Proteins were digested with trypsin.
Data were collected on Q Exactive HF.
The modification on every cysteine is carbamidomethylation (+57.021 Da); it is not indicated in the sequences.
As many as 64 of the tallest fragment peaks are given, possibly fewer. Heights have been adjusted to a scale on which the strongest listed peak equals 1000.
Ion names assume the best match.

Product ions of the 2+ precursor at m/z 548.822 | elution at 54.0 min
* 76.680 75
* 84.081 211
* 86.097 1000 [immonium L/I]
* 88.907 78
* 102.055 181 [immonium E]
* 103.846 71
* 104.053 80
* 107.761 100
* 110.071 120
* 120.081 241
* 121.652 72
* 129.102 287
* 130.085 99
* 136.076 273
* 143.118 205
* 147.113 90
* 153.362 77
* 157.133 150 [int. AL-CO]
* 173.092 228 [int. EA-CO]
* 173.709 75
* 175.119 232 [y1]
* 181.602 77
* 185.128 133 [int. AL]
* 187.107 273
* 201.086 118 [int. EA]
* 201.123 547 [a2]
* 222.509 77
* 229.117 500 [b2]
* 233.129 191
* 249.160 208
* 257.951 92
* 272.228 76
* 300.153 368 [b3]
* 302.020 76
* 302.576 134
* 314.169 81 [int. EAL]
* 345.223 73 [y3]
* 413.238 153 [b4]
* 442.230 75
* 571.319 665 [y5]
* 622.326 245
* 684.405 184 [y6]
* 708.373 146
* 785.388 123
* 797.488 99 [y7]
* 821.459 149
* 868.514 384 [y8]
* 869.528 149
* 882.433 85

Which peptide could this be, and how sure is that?
VEALLPEGLR
Confidence in the match: 99%

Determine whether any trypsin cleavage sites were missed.
There are none.